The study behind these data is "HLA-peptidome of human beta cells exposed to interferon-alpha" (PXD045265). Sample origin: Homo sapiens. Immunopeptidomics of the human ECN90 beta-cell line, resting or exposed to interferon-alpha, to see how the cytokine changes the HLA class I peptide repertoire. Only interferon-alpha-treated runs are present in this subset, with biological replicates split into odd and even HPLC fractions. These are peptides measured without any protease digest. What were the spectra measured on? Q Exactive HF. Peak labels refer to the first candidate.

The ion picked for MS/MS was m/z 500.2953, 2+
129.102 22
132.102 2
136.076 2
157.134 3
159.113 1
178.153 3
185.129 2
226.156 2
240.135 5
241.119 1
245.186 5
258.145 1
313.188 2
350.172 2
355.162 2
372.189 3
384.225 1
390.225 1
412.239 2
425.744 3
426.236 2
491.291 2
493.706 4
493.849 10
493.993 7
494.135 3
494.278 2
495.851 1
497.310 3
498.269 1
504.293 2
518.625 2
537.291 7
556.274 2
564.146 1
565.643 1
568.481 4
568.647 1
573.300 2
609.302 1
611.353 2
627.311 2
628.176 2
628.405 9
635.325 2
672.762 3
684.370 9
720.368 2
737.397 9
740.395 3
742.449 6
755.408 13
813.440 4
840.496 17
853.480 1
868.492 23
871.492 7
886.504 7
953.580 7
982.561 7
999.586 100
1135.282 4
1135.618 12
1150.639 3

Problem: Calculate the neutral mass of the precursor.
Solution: The value is 998.576 Da, the product of (m/z − 1.00728) and 2.

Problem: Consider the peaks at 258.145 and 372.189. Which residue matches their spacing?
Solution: The step is 114.044; asparagine (N) has residue mass 114.043 and matches it.

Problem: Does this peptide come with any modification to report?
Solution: No, none to report.

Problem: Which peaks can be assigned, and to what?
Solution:
m/z 132.102: y1 +I
m/z 245.186: y2 +L
m/z 628.405: y6
m/z 742.449: y7 +N
m/z 871.492: y8 +E
m/z 258.145: b2 +KE
m/z 372.189: b3 +N
m/z 556.274: b5 +PS
m/z 684.370: b6 +K
m/z 755.408: b7 +A
m/z 868.492: b8 +L
m/z 853.480: y8-H2O
m/z 240.135: b2-H2O
m/z 241.119: b2-NH3
m/z 355.162: b3-NH3
m/z 737.397: b7-H2O
m/z 425.744: b8-H2O²⁺
m/z 426.236: b8-NH3²⁺
m/z 840.496: a8
m/z 491.291: prec-H2O²⁺
m/z 999.586: prec
m/z 313.188: int(PSK)
m/z 384.225: int(PSKA)
m/z 497.310: int(PSKAL)

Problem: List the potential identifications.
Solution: {"KENPSKALI": 0.99}